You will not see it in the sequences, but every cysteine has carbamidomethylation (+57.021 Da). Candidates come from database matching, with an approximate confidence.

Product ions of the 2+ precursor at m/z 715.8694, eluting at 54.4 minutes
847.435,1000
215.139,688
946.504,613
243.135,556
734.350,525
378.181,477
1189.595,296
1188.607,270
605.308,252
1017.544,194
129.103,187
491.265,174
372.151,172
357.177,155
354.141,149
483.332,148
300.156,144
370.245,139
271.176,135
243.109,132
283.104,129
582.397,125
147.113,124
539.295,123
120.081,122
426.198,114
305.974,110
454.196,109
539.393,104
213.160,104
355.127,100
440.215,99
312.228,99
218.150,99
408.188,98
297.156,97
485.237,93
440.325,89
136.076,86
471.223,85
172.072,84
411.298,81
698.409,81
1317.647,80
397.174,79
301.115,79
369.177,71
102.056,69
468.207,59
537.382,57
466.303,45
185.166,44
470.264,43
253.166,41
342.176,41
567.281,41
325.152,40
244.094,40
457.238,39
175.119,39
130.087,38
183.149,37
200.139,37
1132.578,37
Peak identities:
mz,ion
147.11,y1+
218.15,y2+
378.18,y3+
491.27,y4+
605.31,y5+
734.35,y6+
847.44,y7+
946.50,y8+
1017.54,y9+
1188.61,y11+
1317.65,y12+
243.14,b2+
300.16,b3+
485.24,b5+
129.10,y1-H2O+
130.09,y1-NH3+
200.14,y2-H2O+
397.17,b4-NH3+
468.21,b5-NH3+
567.28,b6-NH3+
215.14,a2+
457.24,a5+
172.07,GN internal
185.17,VI-CO internal
213.16,VI internal
243.11,GNA internal
244.09,EN internal
283.10,EGN-H2O internal
301.12,EGN internal
342.18,GNAV internal
357.18,IEN internal
372.15,EGNA internal
470.26,IENI internal
102.06,E immonium
Peptide: IEGNAVIENICAK [near certain]
Modifications: only the fixed ones
Chemical formula: C60H103N17O21S
Precursor error: +0.5 ppm
Matched intensity: 70%
Residues the ladder does not order: none

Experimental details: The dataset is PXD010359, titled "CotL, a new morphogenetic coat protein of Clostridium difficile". Organism of origin: Clostridioides difficile 630. The sample: strain: 630; material: spores; extract: total spore proteins, urea 8 M. The sample was digested using trypsin. Data were collected with HCD fragmentation on Q Exactive HF.